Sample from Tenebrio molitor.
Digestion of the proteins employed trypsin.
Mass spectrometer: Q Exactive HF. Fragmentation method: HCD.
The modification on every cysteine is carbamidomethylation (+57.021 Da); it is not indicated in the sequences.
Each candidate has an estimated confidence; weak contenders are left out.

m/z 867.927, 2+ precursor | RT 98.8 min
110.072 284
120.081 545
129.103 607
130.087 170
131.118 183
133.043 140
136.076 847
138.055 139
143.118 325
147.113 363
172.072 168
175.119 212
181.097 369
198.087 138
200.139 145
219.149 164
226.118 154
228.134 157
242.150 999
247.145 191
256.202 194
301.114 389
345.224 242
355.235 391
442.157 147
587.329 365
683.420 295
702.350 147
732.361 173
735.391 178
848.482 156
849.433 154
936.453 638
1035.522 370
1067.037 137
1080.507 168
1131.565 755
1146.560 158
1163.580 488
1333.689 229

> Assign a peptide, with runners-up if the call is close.
NGETGIQVSFDAGLGNR [confident]

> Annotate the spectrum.
120.08 F immonium, 172.07 b2, 175.12 y1, 228.13 internal GLG, 242.15 internal AGL, 301.11 b3, 442.16 b5-NH3, 587.33 y6, 702.35 y7, 936.45 y9, 1035.52 y10, 1146.56 y11-NH3, 1163.58 y11, 1333.69 y13

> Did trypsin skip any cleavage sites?
There are none.

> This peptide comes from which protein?
Apolipophorin (GEV33_014302, A0A8J6LD42), residues 2009 to 2025.

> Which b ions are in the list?
b2 and b3.

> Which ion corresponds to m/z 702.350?
That peak, m/z 702.350, is y7: the last 7 residues (DAGLGNR), charge 1+.